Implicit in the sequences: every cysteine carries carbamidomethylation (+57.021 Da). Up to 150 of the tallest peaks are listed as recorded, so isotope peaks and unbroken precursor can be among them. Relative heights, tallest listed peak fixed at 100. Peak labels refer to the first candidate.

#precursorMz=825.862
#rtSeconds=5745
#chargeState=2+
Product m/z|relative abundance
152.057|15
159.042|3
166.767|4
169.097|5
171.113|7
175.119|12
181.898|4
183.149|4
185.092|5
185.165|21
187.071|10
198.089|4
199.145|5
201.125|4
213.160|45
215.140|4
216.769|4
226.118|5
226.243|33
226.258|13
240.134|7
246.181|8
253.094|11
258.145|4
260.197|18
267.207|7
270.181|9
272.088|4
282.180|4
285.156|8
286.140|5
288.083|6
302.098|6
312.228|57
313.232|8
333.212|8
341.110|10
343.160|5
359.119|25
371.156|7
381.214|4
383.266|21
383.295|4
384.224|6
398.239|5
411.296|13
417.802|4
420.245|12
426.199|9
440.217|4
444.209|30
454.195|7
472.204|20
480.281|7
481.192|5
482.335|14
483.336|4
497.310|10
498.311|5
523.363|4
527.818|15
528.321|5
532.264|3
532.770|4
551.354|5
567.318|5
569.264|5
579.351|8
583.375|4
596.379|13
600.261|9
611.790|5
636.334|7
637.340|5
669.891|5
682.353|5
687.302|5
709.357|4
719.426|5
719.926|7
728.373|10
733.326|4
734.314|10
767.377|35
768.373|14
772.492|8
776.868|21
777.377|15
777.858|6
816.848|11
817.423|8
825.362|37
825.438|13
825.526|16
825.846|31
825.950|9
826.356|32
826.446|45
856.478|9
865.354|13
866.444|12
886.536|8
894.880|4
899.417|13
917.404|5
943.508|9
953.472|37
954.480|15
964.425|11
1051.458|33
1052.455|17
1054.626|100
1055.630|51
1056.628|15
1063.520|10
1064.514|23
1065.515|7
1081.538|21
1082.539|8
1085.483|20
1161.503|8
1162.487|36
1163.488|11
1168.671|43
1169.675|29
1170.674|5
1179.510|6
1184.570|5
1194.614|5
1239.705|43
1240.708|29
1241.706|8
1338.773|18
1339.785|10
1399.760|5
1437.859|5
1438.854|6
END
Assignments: 246.181 y2, 333.212 y3, 420.245 y4, 567.318 y5, 734.314 y6, 865.354 y7, 964.425 y8, 1051.458 y9, 1179.510 y10, 187.071 b2, 302.098 b3, 359.119 b4, 472.204 b5, 600.261 b6, 687.302 b7, 917.404 b9, 636.334 y6-H3PO4, 767.377 y7-H3PO4, 866.444 y8-H3PO4, 953.472 y9-H3PO4, 1081.538 y10-H3PO4, 1161.503 y10-H2O, 1162.487 y10-NH3, 1194.614 y11-H3PO4, 341.110 b4-H2O, 454.195 b5-H2O, 444.209 a5, 776.868 p-H3PO4++, 816.848 p-H2O++, 286.140 internal DGI, 288.083 internal DDG, 637.340 y6-H3PO4 isotope, 768.373 y7-H3PO4 isotope, 954.480 y9-H3PO4 isotope, 1052.455 y9 isotope, 1082.539 y10-H3PO4 isotope, 1163.488 y10-NH3 isotope
Candidate peptides:
1) ADDGIQSVMS[+79.9663]FSSVK - probable, 95%
Mods: phosphorylation on S10
Molecular formula: C66H108N17O28PS
Matched intensity: 29%
Neutral mass: 1649.709 Da
Residues the ladder does not order: A1-D2, V14-K15
Probable second peptide in the scan: VLVVANPANTNALILK, charge 2, m/z 825.51; its peaks: 213.160 b2, 260.197 y2, 312.228 b3, 411.296 b4, 482.335 b5, 596.379 b6, 772.492 y7, 886.536 y8, 1054.626 y10, 1168.671 y11, 1239.705 y12, 1338.773 y13

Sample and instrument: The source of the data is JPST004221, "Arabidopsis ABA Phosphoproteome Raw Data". Origin (species): Arabidopsis thaliana. Phosphopeptides enriched by HAMMOC (hydroxy acid-modified metal oxide chromatography); label-free quantification by data-dependent acquisition on a Q Exactive. The sample: strain: Col-0; genotype: wild type; material: root; treatment: abscisic acid (ABA); dose: 50 µM; time: 0 min; extract: phosphopeptide enrichment (HAMMOC). Protein digestion was performed with trypsin. Which instrument and fragmentation? Q Exactive and HCD.